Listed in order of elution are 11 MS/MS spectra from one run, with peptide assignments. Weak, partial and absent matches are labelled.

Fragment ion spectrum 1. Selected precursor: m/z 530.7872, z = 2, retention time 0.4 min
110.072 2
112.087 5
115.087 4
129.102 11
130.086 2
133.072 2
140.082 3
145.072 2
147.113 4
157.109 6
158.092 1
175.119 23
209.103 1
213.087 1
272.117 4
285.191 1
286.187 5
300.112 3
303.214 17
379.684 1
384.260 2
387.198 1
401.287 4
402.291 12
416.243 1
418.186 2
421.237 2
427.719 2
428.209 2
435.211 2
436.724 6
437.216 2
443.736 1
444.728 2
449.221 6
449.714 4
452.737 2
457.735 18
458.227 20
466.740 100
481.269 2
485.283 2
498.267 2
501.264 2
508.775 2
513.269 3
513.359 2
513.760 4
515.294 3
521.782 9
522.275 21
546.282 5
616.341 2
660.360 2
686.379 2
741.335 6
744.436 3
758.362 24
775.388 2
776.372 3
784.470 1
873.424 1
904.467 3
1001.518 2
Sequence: RC(cam)TKPDRK
Confidence: highly likely
Other contenders: nothing close
Peak annotations: 112.09 immonium R-NH3, 129.10 y1-H2O, 130.09 y1-NH3, 147.11 y1, 286.19 y2-NH3, 300.11 b2-NH3, 303.21 y2, 379.68 b6²⁺, 418.19 b3, 443.74 y7-H2O²⁺, 449.22 b7-NH3²⁺, 452.74 y7²⁺, 457.74 b7²⁺, 498.27 y4-NH3, 515.29 y4, 521.78 parent-H2O²⁺, 522.28 parent-NH3²⁺, 546.28 b4, 741.34 b6-NH3, 744.44 y6, 758.36 b6, 904.47 y7

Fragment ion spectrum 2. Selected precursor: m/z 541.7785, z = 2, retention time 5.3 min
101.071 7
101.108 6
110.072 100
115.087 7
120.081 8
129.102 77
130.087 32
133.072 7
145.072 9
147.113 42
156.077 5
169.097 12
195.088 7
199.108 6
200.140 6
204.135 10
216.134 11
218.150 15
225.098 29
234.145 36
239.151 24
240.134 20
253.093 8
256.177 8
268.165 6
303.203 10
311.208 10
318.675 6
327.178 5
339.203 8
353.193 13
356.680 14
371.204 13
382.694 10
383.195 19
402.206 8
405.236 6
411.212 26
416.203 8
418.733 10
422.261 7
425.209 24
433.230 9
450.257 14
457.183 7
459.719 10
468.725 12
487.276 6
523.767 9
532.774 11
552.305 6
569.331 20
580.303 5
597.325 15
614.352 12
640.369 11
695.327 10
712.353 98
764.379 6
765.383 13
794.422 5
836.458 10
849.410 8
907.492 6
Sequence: VRGHFDHSK
Confidence: almost certain
Other contenders: nothing close
Peak annotations: 101.11 immonium K, 110.07 immonium H, 120.08 immonium F, 129.10 y1-H2O, 130.09 y1-NH3, 147.11 y1, 195.09 int GH, 216.13 y2-H2O, 225.10 int HS, 234.15 y2, 239.15 b2-NH3, 253.09 int DH, 256.18 b2, 353.19 y3-H2O, 356.68 b6²⁺, 371.20 y3, 416.20 b7-H2O²⁺, 422.26 a4, 425.21 b7²⁺, 433.23 b4-NH3, 450.26 b4, 457.18 int GHFD, 459.72 b8-H2O²⁺, 468.73 b8²⁺, 532.77 parent-H2O²⁺, 569.33 a5, 580.30 b5-NH3, 597.33 b5, 695.33 b6-NH3, 712.35 b6, 849.41 b7

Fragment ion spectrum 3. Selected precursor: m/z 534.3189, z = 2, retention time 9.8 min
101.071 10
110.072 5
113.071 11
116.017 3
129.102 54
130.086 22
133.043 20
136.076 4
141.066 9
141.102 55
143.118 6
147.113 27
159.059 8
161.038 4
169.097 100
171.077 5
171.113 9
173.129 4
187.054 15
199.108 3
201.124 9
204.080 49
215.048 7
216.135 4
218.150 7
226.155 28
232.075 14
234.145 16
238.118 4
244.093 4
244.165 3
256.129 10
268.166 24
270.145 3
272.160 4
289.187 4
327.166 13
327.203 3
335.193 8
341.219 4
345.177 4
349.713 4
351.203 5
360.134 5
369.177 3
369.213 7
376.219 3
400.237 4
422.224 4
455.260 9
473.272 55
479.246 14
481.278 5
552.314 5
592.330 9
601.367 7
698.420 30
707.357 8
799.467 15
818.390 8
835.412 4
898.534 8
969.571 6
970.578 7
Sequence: unknown

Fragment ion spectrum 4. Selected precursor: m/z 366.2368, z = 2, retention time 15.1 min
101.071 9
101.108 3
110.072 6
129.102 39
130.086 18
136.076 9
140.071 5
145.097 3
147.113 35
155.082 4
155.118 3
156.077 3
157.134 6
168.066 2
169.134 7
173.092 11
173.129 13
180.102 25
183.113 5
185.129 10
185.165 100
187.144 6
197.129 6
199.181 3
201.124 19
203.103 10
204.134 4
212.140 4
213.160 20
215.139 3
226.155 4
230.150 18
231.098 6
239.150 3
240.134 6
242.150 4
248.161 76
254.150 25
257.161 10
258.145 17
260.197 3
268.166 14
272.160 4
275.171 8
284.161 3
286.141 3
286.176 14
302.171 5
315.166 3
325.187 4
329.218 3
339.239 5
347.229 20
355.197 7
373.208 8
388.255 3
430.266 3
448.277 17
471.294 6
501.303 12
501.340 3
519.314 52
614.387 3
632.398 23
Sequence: VLATVTK
Confidence: highly likely
Other contenders: nothing close
Peak annotations: 101.11 immonium K, 129.10 y1-H2O, 130.09 y1-NH3, 145.10 int AT-CO, 147.11 y1, 155.08 int AT-H2O, 157.13 int LA-CO, 173.09 int AT, 173.13 int TV-CO, 183.11 int TV-H2O, 185.13 int LA, 185.17 a2, 201.12 int TV, 213.16 b2, 230.15 y2-H2O, 248.16 y2, 254.15 int ATV-H2O, 268.17 int LAT-H2O, 272.16 int ATV, 284.16 int TVT-H2O, 286.18 int LAT, 302.17 int TVT, 329.22 y3-H2O, 347.23 y3, 373.21 int ATVT, 430.27 y4-H2O, 448.28 y4, 501.30 y5-H2O, 519.31 y5, 614.39 y6-H2O, 632.40 y6

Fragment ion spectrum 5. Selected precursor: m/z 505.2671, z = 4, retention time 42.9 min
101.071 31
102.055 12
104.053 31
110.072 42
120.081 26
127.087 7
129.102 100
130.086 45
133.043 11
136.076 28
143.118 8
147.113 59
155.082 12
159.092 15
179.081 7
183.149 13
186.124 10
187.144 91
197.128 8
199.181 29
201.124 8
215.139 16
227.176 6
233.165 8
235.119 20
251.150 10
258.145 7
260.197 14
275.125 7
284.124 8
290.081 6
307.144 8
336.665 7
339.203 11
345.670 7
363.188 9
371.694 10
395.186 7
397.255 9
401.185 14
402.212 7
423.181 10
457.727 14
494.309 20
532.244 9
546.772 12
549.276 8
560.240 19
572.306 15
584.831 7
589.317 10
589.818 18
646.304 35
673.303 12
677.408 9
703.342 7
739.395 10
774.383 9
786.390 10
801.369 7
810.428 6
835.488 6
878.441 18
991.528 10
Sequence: LLESRYHQIGSGKC(cam)EIK
Confidence: highly likely
Other contenders: nothing close
Peak annotations: 101.07 immonium Q, 102.06 immonium E, 110.07 immonium H, 129.10 y1-H2O, 130.09 y1-NH3, 133.04 immonium C(cam), 136.08 immonium Y, 147.11 y1, 199.18 a2, 227.18 b2, 258.15 int IGS, 260.20 y2, 402.21 y7-H2O²⁺, 532.24 y4-NH3, 549.28 y4, 878.44 y8, 991.53 y9

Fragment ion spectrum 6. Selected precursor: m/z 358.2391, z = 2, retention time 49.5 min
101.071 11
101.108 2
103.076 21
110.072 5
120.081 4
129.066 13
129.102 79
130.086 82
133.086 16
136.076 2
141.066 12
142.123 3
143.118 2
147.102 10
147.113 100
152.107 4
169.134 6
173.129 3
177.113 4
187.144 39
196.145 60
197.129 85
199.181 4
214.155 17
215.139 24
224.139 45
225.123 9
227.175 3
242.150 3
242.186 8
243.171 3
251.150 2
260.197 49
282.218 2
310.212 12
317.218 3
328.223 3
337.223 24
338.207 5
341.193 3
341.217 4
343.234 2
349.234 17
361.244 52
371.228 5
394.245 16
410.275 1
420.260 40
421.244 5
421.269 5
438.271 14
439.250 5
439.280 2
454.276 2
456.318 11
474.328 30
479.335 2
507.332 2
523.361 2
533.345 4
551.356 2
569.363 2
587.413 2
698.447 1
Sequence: unassigned

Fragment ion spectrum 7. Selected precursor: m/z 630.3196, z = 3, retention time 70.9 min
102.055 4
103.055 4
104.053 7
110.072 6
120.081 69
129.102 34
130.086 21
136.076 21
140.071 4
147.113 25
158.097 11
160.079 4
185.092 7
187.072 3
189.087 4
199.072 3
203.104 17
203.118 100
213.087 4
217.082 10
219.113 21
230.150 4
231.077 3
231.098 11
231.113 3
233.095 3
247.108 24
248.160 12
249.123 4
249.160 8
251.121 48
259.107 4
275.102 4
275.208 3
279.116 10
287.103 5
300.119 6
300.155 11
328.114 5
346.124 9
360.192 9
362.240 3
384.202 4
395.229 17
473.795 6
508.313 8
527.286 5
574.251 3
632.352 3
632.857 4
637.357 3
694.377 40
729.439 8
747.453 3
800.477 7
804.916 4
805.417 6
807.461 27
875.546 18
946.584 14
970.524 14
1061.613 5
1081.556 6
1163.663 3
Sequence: unidentified

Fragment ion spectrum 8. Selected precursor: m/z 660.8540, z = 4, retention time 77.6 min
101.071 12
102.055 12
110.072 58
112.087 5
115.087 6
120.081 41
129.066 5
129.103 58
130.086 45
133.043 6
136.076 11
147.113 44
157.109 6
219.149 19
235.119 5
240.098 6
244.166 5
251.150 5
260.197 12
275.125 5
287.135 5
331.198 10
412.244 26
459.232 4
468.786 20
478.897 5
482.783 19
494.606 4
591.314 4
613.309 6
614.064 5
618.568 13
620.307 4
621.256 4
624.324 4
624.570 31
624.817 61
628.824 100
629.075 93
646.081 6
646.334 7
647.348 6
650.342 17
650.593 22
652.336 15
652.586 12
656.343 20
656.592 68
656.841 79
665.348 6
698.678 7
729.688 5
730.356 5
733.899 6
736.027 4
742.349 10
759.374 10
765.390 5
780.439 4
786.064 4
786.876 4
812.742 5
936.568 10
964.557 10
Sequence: no reliable match

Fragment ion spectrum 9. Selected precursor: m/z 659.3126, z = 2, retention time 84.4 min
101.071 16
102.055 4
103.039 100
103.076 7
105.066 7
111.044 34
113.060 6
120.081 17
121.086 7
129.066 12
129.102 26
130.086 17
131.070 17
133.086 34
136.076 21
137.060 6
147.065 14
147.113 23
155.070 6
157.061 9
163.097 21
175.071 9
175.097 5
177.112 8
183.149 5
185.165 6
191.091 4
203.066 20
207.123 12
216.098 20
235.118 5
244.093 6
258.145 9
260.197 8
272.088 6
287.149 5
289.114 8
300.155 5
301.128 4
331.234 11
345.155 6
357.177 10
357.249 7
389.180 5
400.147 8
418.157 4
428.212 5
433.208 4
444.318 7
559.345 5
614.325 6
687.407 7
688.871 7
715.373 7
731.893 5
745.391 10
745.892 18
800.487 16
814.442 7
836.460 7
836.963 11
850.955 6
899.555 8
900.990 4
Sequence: unidentified

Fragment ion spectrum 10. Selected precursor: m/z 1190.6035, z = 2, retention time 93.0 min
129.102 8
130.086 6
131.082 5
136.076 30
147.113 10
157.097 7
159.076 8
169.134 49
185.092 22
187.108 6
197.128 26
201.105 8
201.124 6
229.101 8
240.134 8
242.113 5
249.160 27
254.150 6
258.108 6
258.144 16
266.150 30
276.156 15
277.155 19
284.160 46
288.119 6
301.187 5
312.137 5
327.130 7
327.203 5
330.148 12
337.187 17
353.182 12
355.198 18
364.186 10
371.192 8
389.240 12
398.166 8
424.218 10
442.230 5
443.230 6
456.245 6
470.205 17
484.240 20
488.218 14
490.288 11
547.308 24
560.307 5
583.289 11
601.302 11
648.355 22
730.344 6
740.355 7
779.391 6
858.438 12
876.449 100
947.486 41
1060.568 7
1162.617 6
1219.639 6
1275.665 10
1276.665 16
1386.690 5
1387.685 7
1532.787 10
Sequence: not identified

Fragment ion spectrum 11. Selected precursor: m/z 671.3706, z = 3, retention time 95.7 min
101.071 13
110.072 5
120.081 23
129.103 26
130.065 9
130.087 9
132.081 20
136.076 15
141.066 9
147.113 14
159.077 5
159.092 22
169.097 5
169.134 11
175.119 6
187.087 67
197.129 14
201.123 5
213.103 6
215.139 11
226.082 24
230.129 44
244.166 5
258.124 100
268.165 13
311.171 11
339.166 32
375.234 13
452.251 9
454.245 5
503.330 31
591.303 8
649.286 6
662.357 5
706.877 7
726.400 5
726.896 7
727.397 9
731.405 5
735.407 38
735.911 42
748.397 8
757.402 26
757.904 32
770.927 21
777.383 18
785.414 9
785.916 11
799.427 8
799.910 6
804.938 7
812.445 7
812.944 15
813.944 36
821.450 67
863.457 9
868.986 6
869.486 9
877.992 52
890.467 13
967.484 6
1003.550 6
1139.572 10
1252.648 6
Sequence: AWITAPVALREGEDLSRK
Confidence: highly likely
Other contenders: nothing close
Peak annotations: 129.10 y1-H2O, 130.09 y1-NH3, 147.11 y1, 159.09 immonium W, 169.10 int AP, 169.13 int PV-CO, 197.13 int PV, 201.12 int LS, 215.14 int IT, 230.13 a2, 258.12 b2, 268.17 int APV, 454.25 b4-H2O, 503.33 y4, 726.40 y13-H2O²⁺, 726.90 y13-NH3²⁺, 727.40 y13-NH3²⁺ isotope, 735.41 y13²⁺, 735.91 y13²⁺ isotope, 770.93 y14²⁺, 812.45 y15-H2O²⁺, 812.94 y15-NH3²⁺, 821.45 y15²⁺, 868.99 y16-H2O²⁺, 869.49 y16-NH3²⁺, 877.99 y16²⁺

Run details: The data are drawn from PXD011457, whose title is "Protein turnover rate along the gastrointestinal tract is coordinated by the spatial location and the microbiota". Organism: Mus musculus. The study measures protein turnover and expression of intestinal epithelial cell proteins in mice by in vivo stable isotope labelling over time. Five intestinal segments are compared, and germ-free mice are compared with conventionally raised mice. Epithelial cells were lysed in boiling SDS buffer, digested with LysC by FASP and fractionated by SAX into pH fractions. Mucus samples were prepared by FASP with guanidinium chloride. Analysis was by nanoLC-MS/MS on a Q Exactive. Recorded for this sample: fraction: SAX fraction pH 11. The spectra were recorded with HCD fragmentation.